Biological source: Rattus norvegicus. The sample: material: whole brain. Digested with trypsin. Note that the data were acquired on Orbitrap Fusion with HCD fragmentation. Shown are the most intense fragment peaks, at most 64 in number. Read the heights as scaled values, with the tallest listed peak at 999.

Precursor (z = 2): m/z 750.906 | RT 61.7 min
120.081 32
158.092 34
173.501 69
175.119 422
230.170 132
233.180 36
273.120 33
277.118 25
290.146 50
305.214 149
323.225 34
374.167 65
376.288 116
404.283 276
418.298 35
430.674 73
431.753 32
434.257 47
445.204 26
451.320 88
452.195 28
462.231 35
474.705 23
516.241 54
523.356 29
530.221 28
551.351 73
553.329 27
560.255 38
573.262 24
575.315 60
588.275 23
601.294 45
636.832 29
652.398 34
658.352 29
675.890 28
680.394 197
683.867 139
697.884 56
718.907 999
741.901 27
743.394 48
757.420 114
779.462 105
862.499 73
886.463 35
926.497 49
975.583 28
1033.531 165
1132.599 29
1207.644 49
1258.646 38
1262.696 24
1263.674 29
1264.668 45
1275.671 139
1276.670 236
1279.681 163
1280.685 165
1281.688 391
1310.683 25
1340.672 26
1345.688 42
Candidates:
1. [+304.2071]-VFEVM[+15.9949]LATDR, very high
Chemical formula: C60[13C]7H110N14[15N]2O20S | Theoretical neutral mass: 1499.7979 Da | Matched intensity: 56% | Cleavages seen: 8 of 9 | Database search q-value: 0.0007 | Protein: Protein-L-isoaspartate(D-aspartate) O-methyltransferase (Pcmt1, P22062) | Organism: Rattus norvegicus | Measured neutral mass: 1499.797 Da | Residues the ladder does not order: A7-T8
Matched peaks: 718.907: precursor-CH4SO++ | 175.119: y1 | 404.283: b1 | 680.394: b3 | 1033.531: y9-CH4SO | 305.214: whole tag | 376.288: a1 | 757.420: y7-CH4SO | 779.462: b4 | 551.351: b2 | 862.499: b5-CH4SO | 374.167: y3-NH3 | 575.315: y5 | 290.146: y2 | 926.497: b5 | 462.231: y4 | 886.463: y8-CH4SO | 158.092: y1-NH3 | 652.398: a3 | 273.120: y2-NH3 | 120.081: imm F | 523.356: a2 | 658.352: y6-CH4SO | 975.583: b6-CH4SO | 741.901: precursor-H2O++ | 445.204: y4-NH3 | 1262.696: b9-CH4SO